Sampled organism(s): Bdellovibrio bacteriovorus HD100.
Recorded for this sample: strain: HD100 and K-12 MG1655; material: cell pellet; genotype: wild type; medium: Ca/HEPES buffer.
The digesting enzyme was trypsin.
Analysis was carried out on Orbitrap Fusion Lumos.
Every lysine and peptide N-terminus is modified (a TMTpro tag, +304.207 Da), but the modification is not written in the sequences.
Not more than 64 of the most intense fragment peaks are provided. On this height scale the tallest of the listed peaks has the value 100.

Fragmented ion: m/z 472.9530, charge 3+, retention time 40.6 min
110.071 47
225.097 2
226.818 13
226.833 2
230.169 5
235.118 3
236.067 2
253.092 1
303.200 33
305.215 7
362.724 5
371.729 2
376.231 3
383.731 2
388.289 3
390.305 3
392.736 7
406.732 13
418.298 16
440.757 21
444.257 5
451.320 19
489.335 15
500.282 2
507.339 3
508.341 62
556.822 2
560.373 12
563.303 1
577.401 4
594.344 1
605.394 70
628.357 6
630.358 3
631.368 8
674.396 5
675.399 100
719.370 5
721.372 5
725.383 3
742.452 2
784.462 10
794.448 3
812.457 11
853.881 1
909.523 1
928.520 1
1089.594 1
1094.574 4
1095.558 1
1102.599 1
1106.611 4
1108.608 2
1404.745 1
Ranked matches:
1. LAADHPGK - high
Molecular formula: C51[13C]14H107N13[15N]4O17; Theoretical neutral mass: 1415.8382 Da; Precursor mass error: -0.7 ppm; Intensity explained: 77%; Backbone bonds with an ion: 7 of 7; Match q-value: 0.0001; Protein's organism: Bdellovibrio bacteriovorus; Residues the ladder does not order: none
Peak labels:
* 110.07 = immonium H
* 225.10 = internal DH-CO
* 235.12 = internal HP
* 253.09 = internal DH
* 303.20 = y3(2+)
* 305.22 = intact tag
* 371.73 = y4(2+)
* 390.31 = a1
* 406.73 = b5(2+)
* 418.30 = b1
* 451.32 = y1
* 489.34 = b2
* 500.28 = y7(2+)
* 508.34 = y2
* 560.37 = b3
* 605.39 = y3
* 675.40 = b4
* 742.45 = y4
* 784.46 = a5
* 794.45 = b5-H2O
* 812.46 = b5
* 928.52 = y6